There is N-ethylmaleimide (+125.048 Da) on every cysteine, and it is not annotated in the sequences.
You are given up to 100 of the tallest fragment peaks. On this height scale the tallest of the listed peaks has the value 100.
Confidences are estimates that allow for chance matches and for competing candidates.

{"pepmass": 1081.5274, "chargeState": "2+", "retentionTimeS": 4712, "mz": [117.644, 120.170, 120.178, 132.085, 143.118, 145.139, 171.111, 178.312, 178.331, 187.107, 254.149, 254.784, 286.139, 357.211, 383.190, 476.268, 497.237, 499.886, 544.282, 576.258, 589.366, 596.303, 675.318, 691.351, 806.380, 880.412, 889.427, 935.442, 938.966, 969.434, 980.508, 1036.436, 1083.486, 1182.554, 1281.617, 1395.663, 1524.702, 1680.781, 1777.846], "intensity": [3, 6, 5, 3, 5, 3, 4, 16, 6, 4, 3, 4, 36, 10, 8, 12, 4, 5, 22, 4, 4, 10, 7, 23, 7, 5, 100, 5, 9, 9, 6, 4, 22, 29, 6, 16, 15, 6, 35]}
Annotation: {"y5": 544.282, "y6": 691.351, "y7": 806.380, "y8": 969.434, "y9": 1083.486, "y10": 1182.554, "y11": 1281.617, "y12": 1395.663, "y13": 1524.702, "y15": 1680.781, "y16": 1777.846, "y16^2+": 889.427, "y17^2+": 938.966, "b2": 171.111, "b3": 286.139, "b10": 980.508, "y16-H2O^2+": 880.412, "a2": 143.118, "int. VPG": 254.149, "int. PGVE": 383.190, "int. PGVEN": 497.237, "int. PGVENV": 596.303}
Assignment: GIDVPGVENVVNYDFPNGTR
Certainty: 0.99
Modifications: none; Formula: C95H144N26O32; Mass error: -1.7 ppm; Intensity explained: 79%; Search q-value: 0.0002; Precursor neutral mass: 2161.040 Da; Order taken from the database: G1-I2, G6-V7, P16-R20

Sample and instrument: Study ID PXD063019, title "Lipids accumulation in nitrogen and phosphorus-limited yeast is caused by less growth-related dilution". The study covers Yarrowia lipolytica and Rhodotorula toruloides. Sample conditions: strain: IFO0880; material: cells; method: label-free data-dependent acquisition, Orbitrap Fusion Lumos. The peptides result from digestion with trypsin. Fragmentation by HCD.